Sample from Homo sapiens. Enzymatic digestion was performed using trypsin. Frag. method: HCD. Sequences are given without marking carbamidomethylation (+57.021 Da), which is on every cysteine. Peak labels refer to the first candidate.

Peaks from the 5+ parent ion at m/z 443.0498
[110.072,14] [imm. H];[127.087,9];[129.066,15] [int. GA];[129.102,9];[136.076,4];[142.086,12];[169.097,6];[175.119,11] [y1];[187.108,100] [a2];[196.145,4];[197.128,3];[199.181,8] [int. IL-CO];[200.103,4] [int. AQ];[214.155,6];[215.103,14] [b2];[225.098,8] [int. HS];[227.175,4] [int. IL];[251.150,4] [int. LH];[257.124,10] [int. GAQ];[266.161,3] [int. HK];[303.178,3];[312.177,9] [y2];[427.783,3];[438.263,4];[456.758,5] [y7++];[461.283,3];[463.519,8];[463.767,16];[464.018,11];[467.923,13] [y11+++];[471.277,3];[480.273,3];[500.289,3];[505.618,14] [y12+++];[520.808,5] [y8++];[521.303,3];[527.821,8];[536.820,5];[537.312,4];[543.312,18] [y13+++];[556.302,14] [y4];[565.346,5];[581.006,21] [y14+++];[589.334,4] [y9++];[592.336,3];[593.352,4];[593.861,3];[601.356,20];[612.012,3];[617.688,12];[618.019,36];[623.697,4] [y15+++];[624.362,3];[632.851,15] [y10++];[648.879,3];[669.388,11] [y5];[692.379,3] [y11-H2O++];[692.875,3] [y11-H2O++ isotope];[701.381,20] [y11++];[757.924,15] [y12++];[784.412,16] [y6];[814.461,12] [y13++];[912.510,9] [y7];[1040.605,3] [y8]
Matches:
1. DVGAQILLHSHKKDILMHR (prob. 99%)
Modified residues: none
Elemental formula: C97H163N31O26S
Cleavages seen: 15 of 18
Source protein: Cytosolic non-specific dipeptidase (CNDP2, Q96KP4)
Residues: 290-308
Species: Homo sapiens
Order not shown by the fragments: D1-V2, G3-A4, L16-M17